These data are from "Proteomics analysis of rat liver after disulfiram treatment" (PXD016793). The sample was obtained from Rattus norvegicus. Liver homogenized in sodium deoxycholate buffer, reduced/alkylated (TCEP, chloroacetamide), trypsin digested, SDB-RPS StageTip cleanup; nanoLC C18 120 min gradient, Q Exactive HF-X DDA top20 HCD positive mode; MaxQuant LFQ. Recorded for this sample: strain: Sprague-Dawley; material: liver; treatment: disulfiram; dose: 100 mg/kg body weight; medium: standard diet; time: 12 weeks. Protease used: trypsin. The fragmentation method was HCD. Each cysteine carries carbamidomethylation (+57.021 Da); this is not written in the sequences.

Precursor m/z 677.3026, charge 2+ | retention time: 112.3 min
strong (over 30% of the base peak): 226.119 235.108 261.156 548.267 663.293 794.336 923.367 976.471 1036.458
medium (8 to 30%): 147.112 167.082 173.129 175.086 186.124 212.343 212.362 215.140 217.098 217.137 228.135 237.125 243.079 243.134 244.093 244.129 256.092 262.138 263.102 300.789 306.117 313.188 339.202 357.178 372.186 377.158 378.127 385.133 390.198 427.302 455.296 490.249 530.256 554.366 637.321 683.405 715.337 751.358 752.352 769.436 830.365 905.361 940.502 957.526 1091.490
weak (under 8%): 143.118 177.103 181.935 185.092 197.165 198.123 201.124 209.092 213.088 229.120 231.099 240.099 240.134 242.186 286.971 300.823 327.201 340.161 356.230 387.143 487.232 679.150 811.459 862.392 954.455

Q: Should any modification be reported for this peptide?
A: No, nothing to report.

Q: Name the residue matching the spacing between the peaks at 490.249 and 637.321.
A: The separation is 147.072, consistent with phenylalanine (F) at residue mass 147.068.

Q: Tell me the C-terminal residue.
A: That is lysine (K).

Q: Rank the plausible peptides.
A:
1. DFDPQNFLDDK, very high

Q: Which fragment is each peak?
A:
y1	147.112
y2	262.138
y4	490.249
y5	637.321
y6	751.358
y8	976.471
y9	1091.490
b2	263.102
b3	378.127
y2-H2O	244.129
y7-NH3	862.392
a2	235.108
internal-PQN	340.161
internal-PQNF	487.232
internal-PQNFLD	715.337
Further peaks fit a co-eluting peptide: KLNVVEQEKIDQLMIEMDGTENK/4 at m/z 676.84, with b2 242.186, y2 261.156, b3 356.230, y3 390.198, b4 455.296, y5 548.267, b5 554.366, y6 663.293, b6 683.405, y7 794.336, b7 811.459, b8 940.502, y9 1036.458